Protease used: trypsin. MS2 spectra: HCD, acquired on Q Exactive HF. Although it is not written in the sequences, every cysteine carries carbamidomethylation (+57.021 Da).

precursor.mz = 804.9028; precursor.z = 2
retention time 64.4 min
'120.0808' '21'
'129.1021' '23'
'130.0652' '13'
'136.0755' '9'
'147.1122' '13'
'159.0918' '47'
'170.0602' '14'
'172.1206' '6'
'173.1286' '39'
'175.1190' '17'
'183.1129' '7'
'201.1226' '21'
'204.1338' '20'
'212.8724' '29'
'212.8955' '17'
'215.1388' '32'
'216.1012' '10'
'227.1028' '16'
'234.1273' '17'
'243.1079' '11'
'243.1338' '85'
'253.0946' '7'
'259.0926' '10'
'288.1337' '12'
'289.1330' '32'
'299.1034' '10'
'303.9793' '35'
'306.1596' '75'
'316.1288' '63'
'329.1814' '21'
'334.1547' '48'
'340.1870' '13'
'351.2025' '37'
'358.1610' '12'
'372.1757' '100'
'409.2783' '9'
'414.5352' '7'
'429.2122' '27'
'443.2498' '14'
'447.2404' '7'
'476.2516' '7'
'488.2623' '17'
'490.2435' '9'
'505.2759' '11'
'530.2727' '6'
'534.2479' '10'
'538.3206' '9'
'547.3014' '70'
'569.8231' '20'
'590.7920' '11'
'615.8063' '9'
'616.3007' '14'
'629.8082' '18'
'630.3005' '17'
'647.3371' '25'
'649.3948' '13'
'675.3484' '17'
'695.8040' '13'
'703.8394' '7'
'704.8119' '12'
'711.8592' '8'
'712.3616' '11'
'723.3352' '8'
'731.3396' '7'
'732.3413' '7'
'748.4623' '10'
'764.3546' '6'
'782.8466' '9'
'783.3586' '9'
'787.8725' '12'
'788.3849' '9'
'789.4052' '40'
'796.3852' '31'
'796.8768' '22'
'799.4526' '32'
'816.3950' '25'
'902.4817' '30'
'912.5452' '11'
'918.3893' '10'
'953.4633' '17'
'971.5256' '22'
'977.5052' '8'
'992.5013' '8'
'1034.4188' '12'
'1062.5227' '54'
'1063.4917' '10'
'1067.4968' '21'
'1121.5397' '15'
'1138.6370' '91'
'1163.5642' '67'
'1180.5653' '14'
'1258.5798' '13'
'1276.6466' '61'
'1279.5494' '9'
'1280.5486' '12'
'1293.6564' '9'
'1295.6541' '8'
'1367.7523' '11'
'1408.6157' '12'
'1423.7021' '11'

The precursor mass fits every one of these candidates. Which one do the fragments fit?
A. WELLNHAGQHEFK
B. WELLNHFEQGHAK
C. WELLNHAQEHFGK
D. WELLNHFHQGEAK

The answer is WELLNHAQEHFGK, option C. Match counts for b and y ions: 12 for A, 12 for B, 19 for C and 12 for D.

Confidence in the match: 99%
What each peak is: 147.1122 y1, 204.1338 y2, 351.2025 y3, 488.2623 y4, 816.3950 y7, 953.4633 y8, 1067.4968 y9, 534.2479 y9^2+, 1180.5653 y10, 590.7920 y10^2+, 1293.6564 y11, 647.3371 y11^2+, 711.8592 y12^2+, 316.1288 b2, 429.2122 b3, 992.5013 b8, 1121.5397 b9, 1258.5798 b10, 629.8082 b10^2+, 129.1021 y1-H2O, 1163.5642 y10-NH3, 1276.6466 y11-NH3, 723.3352 b12-NH3^2+, 288.1337 a2, 796.3852 prec-NH3^2+, 120.0808 imm. F, 159.0918 imm. W, 712.3616 y12^2+ 13C